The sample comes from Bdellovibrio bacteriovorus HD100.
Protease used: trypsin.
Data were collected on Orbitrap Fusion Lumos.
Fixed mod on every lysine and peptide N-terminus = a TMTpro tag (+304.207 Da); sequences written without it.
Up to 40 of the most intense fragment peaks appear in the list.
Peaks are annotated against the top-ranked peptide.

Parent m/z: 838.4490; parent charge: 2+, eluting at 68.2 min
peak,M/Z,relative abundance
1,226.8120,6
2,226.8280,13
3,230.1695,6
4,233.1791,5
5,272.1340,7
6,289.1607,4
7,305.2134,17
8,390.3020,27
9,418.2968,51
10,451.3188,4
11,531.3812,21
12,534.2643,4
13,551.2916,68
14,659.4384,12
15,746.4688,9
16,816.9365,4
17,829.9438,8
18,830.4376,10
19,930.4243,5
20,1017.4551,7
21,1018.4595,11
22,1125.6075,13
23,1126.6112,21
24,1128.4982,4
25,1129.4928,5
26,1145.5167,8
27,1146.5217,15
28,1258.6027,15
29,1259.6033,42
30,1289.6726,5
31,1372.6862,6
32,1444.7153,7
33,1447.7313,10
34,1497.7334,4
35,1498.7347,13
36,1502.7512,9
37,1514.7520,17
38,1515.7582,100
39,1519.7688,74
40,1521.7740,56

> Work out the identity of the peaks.
289.1607: y2 +NR | 551.2916: y4 +YV | 930.4243: y7 +YTD | 1017.4551: y8 +S | 1145.5167: y9 +Q | 1258.6027: y10 +I | 418.2968: b1 +I | 531.3812: b2 +I | 659.4384: b3 +Q | 746.4688: b4 +S | 1125.6075: b7 +YTD | 272.1340: y2-NH3 | 534.2643: y4-NH3 | 1128.4982: y9-NH3 | 390.3020: a1 | 829.9438: parent-NH3^2 | 305.2134: tag ion | 1129.4928: y9-NH3 iso1

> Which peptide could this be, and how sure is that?
IIQSYTDYVNR, probability 99%